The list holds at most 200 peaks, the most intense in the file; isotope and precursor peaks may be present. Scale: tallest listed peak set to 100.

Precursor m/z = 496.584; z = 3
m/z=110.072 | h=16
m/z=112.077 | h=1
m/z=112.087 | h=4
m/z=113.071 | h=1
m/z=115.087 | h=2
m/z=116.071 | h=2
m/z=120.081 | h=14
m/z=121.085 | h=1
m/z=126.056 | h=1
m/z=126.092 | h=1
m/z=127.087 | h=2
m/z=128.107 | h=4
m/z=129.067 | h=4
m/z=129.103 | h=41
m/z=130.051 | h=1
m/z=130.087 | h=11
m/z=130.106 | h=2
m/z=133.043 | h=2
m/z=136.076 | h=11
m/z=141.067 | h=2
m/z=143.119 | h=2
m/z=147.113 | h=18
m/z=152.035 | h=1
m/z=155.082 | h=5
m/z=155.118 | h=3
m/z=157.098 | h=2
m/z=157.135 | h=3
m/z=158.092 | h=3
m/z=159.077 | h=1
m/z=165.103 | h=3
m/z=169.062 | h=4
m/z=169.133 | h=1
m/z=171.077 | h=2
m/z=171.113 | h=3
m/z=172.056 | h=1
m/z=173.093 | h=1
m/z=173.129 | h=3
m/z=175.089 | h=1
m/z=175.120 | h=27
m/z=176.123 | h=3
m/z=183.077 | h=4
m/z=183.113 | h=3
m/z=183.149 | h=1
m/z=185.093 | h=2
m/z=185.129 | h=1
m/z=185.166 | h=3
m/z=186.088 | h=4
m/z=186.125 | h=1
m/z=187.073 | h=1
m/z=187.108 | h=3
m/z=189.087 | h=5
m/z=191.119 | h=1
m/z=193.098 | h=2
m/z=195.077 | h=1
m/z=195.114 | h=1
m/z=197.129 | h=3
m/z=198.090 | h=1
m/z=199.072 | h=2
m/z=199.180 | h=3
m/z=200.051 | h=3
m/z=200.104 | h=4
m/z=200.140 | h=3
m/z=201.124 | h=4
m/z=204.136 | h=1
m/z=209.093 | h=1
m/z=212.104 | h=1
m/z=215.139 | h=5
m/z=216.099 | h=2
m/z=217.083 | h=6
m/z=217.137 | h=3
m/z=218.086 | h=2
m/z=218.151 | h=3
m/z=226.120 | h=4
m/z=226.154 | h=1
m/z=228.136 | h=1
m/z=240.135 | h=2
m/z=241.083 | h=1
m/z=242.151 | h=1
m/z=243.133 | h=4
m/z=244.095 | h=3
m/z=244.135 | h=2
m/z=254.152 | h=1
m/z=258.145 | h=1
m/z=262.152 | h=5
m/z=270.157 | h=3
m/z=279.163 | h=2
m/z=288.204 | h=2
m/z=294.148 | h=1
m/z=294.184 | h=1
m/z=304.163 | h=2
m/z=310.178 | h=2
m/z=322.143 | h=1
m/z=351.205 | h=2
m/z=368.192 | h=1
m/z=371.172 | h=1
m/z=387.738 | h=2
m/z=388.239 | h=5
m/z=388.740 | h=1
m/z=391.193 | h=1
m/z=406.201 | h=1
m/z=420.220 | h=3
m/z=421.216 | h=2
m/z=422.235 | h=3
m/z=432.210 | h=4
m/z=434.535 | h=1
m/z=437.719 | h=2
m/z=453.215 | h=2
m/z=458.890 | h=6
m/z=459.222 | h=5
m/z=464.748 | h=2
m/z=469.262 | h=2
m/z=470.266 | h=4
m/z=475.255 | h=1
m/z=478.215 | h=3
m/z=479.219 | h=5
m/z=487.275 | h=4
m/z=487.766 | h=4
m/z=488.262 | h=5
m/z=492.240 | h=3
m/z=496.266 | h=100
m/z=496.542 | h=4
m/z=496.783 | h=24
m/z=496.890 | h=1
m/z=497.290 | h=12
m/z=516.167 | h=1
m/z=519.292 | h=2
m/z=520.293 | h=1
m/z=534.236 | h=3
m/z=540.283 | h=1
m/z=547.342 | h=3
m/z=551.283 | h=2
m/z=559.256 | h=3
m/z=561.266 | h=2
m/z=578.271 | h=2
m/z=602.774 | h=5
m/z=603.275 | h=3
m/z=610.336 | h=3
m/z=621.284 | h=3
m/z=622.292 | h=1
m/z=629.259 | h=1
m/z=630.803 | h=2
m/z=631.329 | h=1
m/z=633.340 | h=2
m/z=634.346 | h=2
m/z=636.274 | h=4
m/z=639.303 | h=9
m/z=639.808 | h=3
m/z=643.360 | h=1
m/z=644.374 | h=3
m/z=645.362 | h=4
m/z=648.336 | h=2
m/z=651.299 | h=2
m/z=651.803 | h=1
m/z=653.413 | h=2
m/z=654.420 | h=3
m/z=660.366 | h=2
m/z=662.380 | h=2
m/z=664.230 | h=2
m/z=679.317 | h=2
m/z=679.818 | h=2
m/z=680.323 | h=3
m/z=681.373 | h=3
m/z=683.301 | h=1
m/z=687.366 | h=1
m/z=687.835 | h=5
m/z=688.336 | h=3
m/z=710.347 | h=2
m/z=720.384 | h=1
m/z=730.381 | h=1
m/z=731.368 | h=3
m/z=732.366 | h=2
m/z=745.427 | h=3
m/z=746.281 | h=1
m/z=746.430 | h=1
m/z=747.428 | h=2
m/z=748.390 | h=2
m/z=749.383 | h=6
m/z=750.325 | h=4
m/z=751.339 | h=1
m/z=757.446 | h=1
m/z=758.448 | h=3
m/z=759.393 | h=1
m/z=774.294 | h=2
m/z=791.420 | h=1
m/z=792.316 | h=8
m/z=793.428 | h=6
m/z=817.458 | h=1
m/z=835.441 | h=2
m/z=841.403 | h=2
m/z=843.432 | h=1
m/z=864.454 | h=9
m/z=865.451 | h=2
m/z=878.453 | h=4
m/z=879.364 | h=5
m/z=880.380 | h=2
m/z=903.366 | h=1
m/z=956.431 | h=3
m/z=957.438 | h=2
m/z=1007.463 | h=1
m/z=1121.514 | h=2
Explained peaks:
175.12: y1 +R
262.15: y2 +S
391.19: y3 +E
492.24: y4 +T
621.28: y5 +E
750.33: y6 +E
879.36: y7 +E
1007.46: y8 +K
1121.51: y9 +N
561.27: y9++
639.30: y11++ +GV
687.84: y12++ +P
458.89: y12+++
158.09: y1-NH3
630.80: y11-NH3++
679.32: y12-NH3++
540.28: b10-H2O++
183.15: a2
112.09: imm R-NH3
176.12: y1 M+1
459.22: y12+++ M+1
622.29: y5 M+1
639.81: y11++ M+1
679.82: y12-NH3++ M+1
680.32: y12-NH3++ M+2
688.34: y12++ M+1
Putative IDs:
  IPGVNKEEETESR	90%
Monoisotopic mass: 1486.7264 Da
Matched intensity: 14%
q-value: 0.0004
Order not fixed by the main ion series: G3-V4

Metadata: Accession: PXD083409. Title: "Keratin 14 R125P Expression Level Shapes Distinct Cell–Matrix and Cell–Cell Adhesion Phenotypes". Origin (species): Homo sapiens. Conditions of this sample: material: integrin adhesion complexes from keratinocytes; time: 72 h culture; extract: DTBP-crosslinked integrin adhesion complex isolation, in-gel trypsin digestion. Peptides were generated by digestion with trypsin. Measurements were performed with Q Exactive HF as the instrument.